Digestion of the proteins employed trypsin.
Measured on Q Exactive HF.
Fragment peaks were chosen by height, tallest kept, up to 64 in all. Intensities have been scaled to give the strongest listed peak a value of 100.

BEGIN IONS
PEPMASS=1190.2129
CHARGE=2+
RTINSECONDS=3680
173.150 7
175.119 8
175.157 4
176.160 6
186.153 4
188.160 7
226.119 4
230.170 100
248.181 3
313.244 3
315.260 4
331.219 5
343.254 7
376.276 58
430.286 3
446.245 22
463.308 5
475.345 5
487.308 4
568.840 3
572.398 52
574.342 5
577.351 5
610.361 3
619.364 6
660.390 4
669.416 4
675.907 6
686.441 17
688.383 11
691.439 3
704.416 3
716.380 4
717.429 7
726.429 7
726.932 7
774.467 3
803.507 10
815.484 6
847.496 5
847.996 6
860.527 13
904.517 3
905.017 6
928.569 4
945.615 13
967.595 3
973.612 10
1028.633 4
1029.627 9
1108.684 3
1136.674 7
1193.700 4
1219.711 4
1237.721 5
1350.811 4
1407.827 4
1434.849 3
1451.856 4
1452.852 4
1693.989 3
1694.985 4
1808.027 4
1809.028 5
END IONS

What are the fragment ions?
tag ion 230.170
y1 376.276
y3 572.398
b2 446.245
y4 686.441
a5 945.615
b4 860.527
b5 973.612
b3 803.507
b6 1136.674
b9^2+i 726.932
b9-H2O^2 717.429
b9^2 726.429
b12^2+i 905.017
b8^2 675.907
b7^2 619.364
b11^2+i 847.996
y5 815.484
b7 1237.721
b1 331.219
b12+i 1809.028
b11^2 847.496
y2 475.345
b8 1350.811
b11+i 1694.985
y6 928.569
y4-NH3 669.416
b9+i 1452.852
b12 1808.027
b7-H2O 1219.711
b9 1451.856
a6 1108.684
b10-NH3^2 774.467
b12^2 904.517
b11 1693.989
K[TMT6plex]GIY internal 691.439
y13^2 967.595
b7-H2O^2 610.361

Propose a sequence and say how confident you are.
[TMT6plex]-TDK[TMT6plex]GIYTLTLENPVK[TMT6plex]
Confidence: near certain, 99%
Lower-ranked matches: n/a

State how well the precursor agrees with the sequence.
theoretical_mz=1190.2088; error=+3.5 ppm.